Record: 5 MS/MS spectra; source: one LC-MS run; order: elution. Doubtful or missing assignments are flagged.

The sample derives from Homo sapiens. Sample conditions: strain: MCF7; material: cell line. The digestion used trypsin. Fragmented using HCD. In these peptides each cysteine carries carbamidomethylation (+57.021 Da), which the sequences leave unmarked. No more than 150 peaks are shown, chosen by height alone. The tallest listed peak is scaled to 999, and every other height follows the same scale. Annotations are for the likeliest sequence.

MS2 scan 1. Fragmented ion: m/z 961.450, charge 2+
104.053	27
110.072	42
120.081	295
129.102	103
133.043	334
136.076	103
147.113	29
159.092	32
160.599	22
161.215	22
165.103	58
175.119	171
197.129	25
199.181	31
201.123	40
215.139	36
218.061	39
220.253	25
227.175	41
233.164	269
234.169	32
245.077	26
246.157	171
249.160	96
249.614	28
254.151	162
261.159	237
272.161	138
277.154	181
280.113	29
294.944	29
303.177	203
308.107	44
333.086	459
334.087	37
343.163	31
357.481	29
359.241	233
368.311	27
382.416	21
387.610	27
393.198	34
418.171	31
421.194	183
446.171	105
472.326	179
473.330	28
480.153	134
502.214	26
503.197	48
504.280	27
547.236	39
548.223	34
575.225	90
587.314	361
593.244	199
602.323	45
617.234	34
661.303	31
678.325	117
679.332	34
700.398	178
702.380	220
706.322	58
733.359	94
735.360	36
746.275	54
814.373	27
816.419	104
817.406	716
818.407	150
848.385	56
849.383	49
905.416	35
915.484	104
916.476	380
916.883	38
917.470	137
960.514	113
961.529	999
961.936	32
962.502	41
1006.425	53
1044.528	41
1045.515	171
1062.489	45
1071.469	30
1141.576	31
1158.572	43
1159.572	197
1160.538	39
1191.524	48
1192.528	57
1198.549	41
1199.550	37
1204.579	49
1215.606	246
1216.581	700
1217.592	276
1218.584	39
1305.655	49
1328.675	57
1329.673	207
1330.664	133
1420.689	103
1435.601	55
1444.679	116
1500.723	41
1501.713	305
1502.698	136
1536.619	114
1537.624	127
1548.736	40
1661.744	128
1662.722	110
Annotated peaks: y1 +R (175.119), y2 +A (246.157), y3 +L (359.241), y4 +I (472.326), y6 +DD (702.380), y7 +N[Deamidated] (817.406), y8 +V (916.476), y9 +E (1045.515), y10 +N (1159.572), y11 +G (1216.581), y12 +L (1329.673), y13 +D (1444.679), y14 +G (1501.713), y15 +C (1661.744), b2 +IF (261.159), b3 +C (421.194), b5 +GD (593.244), b6 +L (706.322), b9 +GNE (1006.425), b5-H2O (575.225), a2 (233.164), a3 (393.198), a6 (678.325), internal IL-CO (199.181), internal CG (218.061), internal IL (227.175), internal FC-CO (280.113), internal FC (308.107), internal CGD (333.086), internal NEV (343.163), internal CGDL (446.171), internal FCGD (480.153), immonium F (120.081), immonium C(cam) (133.043), a2 M+1 (234.169), internal CGD M+1 (334.087), y4 M+1 (473.330), a6 M+1 (679.332), y7 M+1 (818.407), y11 M+1 (1217.592)
Best candidate: IFCGDLGNEVN[Deamidated]DDILAR 99%
Modified residues: deamidation on N11
Cleavages seen: 14 of 16
Observed mass: 1920.885 Da

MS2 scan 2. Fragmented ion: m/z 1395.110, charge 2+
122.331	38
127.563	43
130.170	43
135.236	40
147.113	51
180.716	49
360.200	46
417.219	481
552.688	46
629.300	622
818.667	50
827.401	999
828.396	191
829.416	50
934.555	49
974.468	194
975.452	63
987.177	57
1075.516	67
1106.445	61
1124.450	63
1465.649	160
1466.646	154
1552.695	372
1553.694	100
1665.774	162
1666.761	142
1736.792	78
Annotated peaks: y3 +QGR (360.200), y4 +G (417.219), y6 +PD (629.300), y8 +PT (827.401), y9 +F (974.468), y10 +T (1075.516), y14 (1465.649), y15 +S (1552.695), y16 +L (1665.774), y17 +A (1736.792), b10 (1124.450), y19-NH3²⁺ (975.452), b10-H2O (1106.445), y8 M+1 (828.396), y14 M+1 (1466.646), y15 M+1 (1553.694)
Best candidate: GYVDQEMETALSSSSETFPTPDGQGR 90%
Modified residues: none
Cleavages seen: 10 of 25
Observed mass: 2788.205 Da

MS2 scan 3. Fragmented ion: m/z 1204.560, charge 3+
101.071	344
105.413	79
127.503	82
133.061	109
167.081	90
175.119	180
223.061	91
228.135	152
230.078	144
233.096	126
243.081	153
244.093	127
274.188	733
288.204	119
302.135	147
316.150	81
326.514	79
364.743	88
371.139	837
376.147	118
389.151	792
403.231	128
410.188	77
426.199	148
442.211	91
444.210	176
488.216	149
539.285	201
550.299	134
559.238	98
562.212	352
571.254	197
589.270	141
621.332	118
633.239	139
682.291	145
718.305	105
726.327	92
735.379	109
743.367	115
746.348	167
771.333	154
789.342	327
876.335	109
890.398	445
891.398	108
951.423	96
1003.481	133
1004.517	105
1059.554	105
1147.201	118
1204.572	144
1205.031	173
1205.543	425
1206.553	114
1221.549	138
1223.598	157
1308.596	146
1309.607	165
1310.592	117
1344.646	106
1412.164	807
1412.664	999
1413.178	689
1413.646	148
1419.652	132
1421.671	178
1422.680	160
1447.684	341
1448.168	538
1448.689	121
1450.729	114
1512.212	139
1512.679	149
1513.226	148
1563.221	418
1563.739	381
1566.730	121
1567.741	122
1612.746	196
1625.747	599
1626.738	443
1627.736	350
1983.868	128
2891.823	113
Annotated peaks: y1 +R (175.119), y2 +V (274.188), y6 (746.348), y8 +GS (890.398), y9 +L (1003.481), y13 (1419.652), y27²⁺ (1412.164), y28²⁺ +A (1447.684), y29²⁺ +E (1512.212), b3 +EMQ (389.151), b4 +V (488.216), b5 +T (589.270), b6 +E (718.305), b7 +A (789.342), y5-H2O²⁺ (316.150), b2-H2O (243.081), b3-H2O (371.139), b5-H2O (571.254), b7-H2O (771.333), a2 (233.096), internal QV (228.135), internal TEA (302.135), immonium Q (101.071), y8 M+1 (891.398), y27²⁺ M+1 (1412.664), y27²⁺ M+2 (1413.178)
Best candidate: EMQVTEAPVTQEAVN[Deamidated]GHGALEVDMALGSPEMDVR 80%; EMQVTEAPVTQ[Deamidated]EAVNGHGALEVDMALGSPEMDVR 10%
Positional isomers that this scan does not fully resolve.
Observed mass: 3610.658 Da

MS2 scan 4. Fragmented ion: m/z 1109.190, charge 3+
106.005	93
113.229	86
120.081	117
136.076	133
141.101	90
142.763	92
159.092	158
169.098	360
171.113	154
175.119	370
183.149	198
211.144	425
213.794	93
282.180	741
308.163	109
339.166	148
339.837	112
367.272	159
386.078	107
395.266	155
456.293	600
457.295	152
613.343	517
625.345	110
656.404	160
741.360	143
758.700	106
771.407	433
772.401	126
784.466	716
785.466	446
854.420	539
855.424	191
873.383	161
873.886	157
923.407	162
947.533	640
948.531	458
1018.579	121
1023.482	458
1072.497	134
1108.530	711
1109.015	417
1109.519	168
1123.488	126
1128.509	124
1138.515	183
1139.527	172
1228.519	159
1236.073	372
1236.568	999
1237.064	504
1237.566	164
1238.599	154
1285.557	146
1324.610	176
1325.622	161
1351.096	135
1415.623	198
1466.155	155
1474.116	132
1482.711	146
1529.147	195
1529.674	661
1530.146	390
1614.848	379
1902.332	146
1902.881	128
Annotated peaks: y1 +R (175.119), y5 (613.343), y7 +SA (771.407), y9 +HD (1023.482), y10 +D (1138.515), y12 +SV (1324.610), y15²⁺ +CNF (873.383), y18²⁺ +WIV (1072.497), y21²⁺ +PET (1236.073), y23²⁺ +N[Deamidated]D (1351.096), y24²⁺ +E (1415.623), y25²⁺ +T (1466.155), b2 +IP (211.144), b3 +A (282.180), b4 +L (395.266), b6 +TE (625.345), a2 (183.149), a4 (367.272), immonium F (120.081), immonium W (159.092), y15²⁺ M+1 (873.886), y10 M+1 (1139.527), y21²⁺ M+1 (1236.568), y21²⁺ M+2 (1237.064), y21²⁺ M+3 (1237.566), y12 M+1 (1325.622)
Best candidate: IPALTEN[Deamidated]DPETWIVCNFSVDHDSAPLNNR 80%; IPALTENDPETWIVCN[Deamidated]FSVDHDSAPLNNR 15%
Positional isomers that this scan does not fully resolve.
Observed mass: 3324.548 Da

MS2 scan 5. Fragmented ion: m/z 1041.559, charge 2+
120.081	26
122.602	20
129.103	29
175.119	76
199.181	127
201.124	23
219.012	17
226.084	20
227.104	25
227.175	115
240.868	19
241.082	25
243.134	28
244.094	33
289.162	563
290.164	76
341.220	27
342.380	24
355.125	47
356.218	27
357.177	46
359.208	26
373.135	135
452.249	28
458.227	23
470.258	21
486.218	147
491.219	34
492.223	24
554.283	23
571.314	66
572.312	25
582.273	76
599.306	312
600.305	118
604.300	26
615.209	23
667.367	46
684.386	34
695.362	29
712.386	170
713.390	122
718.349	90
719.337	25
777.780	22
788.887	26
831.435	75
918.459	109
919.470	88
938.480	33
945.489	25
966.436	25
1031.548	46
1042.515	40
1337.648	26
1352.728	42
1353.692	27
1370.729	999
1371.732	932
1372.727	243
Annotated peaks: y1 +R (175.119), y2 +N (289.162), y4 +SN[Deamidated] (491.219), y5 +L (604.300), y6 +N (718.349), y7 +L (831.435), y8 +S (918.459), y9 +L (1031.548), y12 +PEL (1370.729), b2 +II (227.175), b3 +E (356.218), b5 +EN (599.306), b6 +I (712.386), b8 +PE (938.480), y12-H2O (1352.728), y12-NH3 (1353.692), b5-NH3 (582.273), b6-NH3 (695.362), a2 (199.181), internal LS (201.124), internal EN-H2O (226.084), internal PE (227.104), internal IE (243.134), internal EN (244.094), internal LNL (341.220), internal EEN-H2O (355.125), internal ENI (357.177), internal EEN (373.135), internal IEEN (486.218), y2 M+1 (290.164), b5 M+1 (600.305), b6 M+1 (713.390), y8 M+1 (919.470), y12 M+1 (1371.732), y12 M+2 (1372.727)
Best candidate: IIEENIPELLSLNLSN[Deamidated]NR 95%
Modified residues: deamidation on N16
Cleavages seen: 13 of 17
Observed mass: 2081.103 Da